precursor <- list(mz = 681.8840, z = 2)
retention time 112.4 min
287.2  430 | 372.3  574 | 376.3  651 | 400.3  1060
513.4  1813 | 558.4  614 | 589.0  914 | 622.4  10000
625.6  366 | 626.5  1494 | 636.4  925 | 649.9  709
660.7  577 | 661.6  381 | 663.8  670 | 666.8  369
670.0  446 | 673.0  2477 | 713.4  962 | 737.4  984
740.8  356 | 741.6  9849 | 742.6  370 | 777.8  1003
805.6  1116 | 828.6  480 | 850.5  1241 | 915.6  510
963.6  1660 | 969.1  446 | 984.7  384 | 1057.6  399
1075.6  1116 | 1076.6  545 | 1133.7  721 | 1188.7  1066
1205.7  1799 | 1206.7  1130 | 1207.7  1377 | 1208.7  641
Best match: [TMT6plex]-GLLIDSSC[Carbamidomethyl]IR
Conf.: 0.99
Molecular formula: C55[13C]4H104N15[15N]O18S; Error: -0.4 ppm; Share of listed intensity explained: 67%; Residues whose order the peaks leave open: none
Fragment assignments: b(1) at 287.2, a(2) at 372.3, b(2) at 400.3, b(3) at 513.4, y(5) at 622.4, b(4) at 626.5, precursor-18^2+ at 673.0, y(6) at 737.4, b(5) at 741.6, b(5) iso1 at 742.6, b(6) at 828.6, y(7) at 850.5, b(7) at 915.6, y(8) at 963.6, b(8)-18 at 1057.6, b(8) at 1075.6, b(9) at 1188.7

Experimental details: The material is from Mus musculus. Recorded for this sample: strain: NIH3T3; material: cell lysate; extract: biotinylated 20(S)-hydroxycholesterol probe pulldown; method: TMT6plex labelling, real-time search. Proteolysis: trypsin. Fragmented by CID. Fragment masses are of low resolution, good to about 0.5 m/z.